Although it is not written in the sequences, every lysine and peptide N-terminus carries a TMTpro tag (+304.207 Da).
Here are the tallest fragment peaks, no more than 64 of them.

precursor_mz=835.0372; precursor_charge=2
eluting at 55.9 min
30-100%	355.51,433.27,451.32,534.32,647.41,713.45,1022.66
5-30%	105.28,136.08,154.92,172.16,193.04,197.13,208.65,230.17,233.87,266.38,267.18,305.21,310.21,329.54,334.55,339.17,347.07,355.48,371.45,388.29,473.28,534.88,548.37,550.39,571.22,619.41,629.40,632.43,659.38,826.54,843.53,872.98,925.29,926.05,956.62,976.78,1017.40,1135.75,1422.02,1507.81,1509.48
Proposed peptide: QTLPVIYVK - 0.99
PTMs: only the fixed ones
Formula: C67[13C]14H135N13[15N]4O19
Error: +7.6 ppm
Backbone bonds with an ion: 7 of 8
Protein match: Glycogen synthase kinase-3 beta (Gsk3b, Q9WV60)
Protein positions: 151-159
Organism: Mus musculus
Residues the ladder does not order: P4-V5
Ion assignments: 136.08 [imm Y] | 197.13 [int. PV] | 305.21 [whole tag] | 310.21 [int. LPV] | 433.27 [b1] | 451.32 [y1] | 473.28 [int. PVIY] | 534.32 [b2] | 550.39 [y2] | 619.41 [a3] | 629.40 [b3-H2O] | 647.41 [b3] | 713.45 [y3] | 826.54 [y4] | 843.53 [b5] | 956.62 [b6] | 1022.66 [y6] | 1135.75 [y7]

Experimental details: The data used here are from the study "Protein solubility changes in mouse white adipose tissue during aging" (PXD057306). The origin of the sample is Mus musculus. The sample: run type: fraction series; material: white adipose tissue; fraction: basic pH reverse phase fraction 40. Proteolytic enzyme: trypsin. Acquisition: HCD on Q Exactive HF.